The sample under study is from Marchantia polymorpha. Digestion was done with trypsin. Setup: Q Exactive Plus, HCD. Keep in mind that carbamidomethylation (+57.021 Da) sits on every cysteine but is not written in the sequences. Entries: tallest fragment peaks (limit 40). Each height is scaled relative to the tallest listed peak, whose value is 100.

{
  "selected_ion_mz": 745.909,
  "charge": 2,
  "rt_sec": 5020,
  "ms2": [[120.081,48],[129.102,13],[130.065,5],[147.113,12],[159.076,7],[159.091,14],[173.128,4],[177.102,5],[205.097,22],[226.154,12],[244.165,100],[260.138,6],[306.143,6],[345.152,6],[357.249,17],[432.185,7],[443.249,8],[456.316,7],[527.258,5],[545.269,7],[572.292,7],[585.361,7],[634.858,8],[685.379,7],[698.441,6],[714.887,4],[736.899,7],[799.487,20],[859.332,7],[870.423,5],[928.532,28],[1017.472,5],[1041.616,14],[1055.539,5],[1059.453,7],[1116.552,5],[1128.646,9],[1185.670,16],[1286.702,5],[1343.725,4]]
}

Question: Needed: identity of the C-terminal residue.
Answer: Lysine (K)

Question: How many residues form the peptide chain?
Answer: 14 residues.

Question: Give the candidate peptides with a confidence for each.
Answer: FGTGSLETLEVIPK (confidence 99%)

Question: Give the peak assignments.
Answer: 120.081 [imm. F], 129.102 [y1-H2O], 147.113 [y1], 159.076 [GT internal], 177.102 [a2], 205.097 [b2], 226.154 [y2-H2O], 244.165 [y2], 306.143 [b3], 345.152 [b4-H2O], 357.249 [y3], 432.185 [b5-H2O], 443.249 [TLEV internal], 456.316 [y4], 545.269 [b6-H2O], 585.361 [y5], 634.858 [y12-H2O 2+], 698.441 [y6], 736.899 [parent-H2O 2+], 799.487 [y7], 928.532 [y8], 1041.616 [y9], 1116.552 [b11-H2O], 1128.646 [y10], 1185.670 [y11], 1343.725 [y13]

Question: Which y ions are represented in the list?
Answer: y1, y2, y3, y4, y5, y6, y7, y8, y9, y10, y11 and y13.